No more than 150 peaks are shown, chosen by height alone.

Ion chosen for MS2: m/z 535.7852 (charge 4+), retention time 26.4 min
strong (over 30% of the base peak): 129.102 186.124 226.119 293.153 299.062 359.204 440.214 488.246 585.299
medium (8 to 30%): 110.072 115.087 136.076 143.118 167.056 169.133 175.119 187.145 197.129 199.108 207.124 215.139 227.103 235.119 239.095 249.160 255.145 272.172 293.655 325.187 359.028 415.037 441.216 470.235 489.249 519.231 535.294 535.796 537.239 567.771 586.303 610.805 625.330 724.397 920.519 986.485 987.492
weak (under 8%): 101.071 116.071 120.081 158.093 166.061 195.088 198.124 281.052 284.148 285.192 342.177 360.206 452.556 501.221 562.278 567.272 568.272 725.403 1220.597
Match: VGKPQVDPVPHGTGSVPESPR, probability 99%
Modifications: none | Calculated mass: 2139.1073 Da | Precursor mass error: +2.1 ppm | Share of listed intensity explained: 73% | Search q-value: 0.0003 | Precursor neutral mass: 2139.112 Da | Order not fixed by the main ion series: V1-K3, P4-D7, P8-V9, G12-V16
Ions assigned:
m/z 129.102: a2
m/z 585.299: y5
m/z 293.153: y5 2+
m/z 359.204: y3
m/z 488.246: y4
m/z 186.124: internal GK
m/z 226.119: internal PQ
m/z 440.214: internal PQVD
m/z 110.072: imm. H
m/z 175.119: y1
m/z 586.303: y5 13C
m/z 235.119: internal PH
m/z 199.108: internal PE-CO
m/z 255.145: y2-NH3
m/z 293.655: y5 2+ 13C
m/z 272.172: y2
m/z 325.187: internal PQV
m/z 610.805: y12 2+
m/z 227.103: internal PE
m/z 470.235: y4-H2O
m/z 207.124: internal PH-CO
m/z 986.485: y10
m/z 724.397: b7
m/z 489.249: y4 13C
m/z 441.216: internal PQVD 13C
m/z 920.519: b9
m/z 169.133: internal PV-CO
m/z 987.492: y10 13C
m/z 537.239: internal PHGTGS
m/z 197.129: internal PV
m/z 1220.597: y12
m/z 198.124: internal PQ-CO
m/z 284.148: y5-H2O 2+
m/z 285.192: b3
m/z 562.278: y11 2+
m/z 158.093: y1-NH3
m/z 342.177: y3-NH3
m/z 360.206: y3 13C
m/z 725.403: b7 13C
m/z 101.071: imm. Q
m/z 195.088: internal HG

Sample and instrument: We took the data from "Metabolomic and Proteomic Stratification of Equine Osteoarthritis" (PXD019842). Origin (species): Equus caballus. Experimental condition: material: synovial fluid; extract: native (no depletion). Proteolytic enzyme: trypsin. Acquisition was done on Q Exactive.